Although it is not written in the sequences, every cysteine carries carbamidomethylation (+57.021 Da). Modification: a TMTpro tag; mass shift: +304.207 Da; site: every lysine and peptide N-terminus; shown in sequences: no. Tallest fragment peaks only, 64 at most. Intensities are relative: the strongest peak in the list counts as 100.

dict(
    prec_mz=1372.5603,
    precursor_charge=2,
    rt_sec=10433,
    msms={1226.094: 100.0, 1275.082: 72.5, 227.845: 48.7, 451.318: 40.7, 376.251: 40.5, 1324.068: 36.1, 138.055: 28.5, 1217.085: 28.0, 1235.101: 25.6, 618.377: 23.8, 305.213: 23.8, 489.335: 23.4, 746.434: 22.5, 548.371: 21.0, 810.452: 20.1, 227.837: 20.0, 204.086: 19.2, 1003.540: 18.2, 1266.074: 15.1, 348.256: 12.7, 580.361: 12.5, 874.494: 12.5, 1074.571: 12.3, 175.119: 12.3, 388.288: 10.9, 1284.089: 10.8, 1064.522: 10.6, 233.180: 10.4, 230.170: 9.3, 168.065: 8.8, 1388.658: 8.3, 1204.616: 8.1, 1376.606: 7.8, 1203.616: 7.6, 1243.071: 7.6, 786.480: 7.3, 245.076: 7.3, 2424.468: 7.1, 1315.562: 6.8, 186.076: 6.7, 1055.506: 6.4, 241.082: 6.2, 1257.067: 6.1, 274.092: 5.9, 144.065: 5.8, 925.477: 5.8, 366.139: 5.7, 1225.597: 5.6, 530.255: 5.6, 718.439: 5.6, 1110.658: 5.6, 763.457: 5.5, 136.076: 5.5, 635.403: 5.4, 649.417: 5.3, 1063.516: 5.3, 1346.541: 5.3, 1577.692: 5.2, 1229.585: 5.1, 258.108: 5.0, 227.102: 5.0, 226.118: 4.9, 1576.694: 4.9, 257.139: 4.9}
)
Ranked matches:
  ALEQQEAES[+79.9663]DS[+79.9663]S[+79.9663]DTEEK [95%]
Formula: C90[13C]14H171N22[15N]4O53P3 | Monoisotopic mass: 2743.1049 Da | Precursor mass error: +0.4 ppm | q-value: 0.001 | Protein's organism: Homo sapiens | Stretches of unproven order: S9-S12, T14-E15
Fragment annotation: 451.318 y1 | 376.251 b1 | 618.377 b3 | 305.213 intact tag | 489.335 b2 | 746.434 b4 | 810.452 y4 | 1003.540 b6 | 348.256 a1 | 580.361 y2 | 874.494 b5 | 1074.571 b7 | 1204.616 b8 M+1 | 1203.616 b8 | 925.477 y5 | 718.439 a4

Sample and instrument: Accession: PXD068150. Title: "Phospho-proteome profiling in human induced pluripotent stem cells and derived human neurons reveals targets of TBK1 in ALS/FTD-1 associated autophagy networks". This one is from Homo sapiens. The study identifies TBK1 phosphorylation targets linked to ALS/FTD by comparing isogenic induced pluripotent stem cell lines with different TBK1 genotypes, both as proliferating stem cells and as induced excitatory neurons. Samples were multiplexed with TMTpro 18-plex labels and analysed by phosphoproteomics normalised to protein abundance. Experimental condition: method: TMTpro 18-plex, Orbitrap HCD MS2. Protease for the digest: trypsin. Tandem mass spectra were obtained by HCD.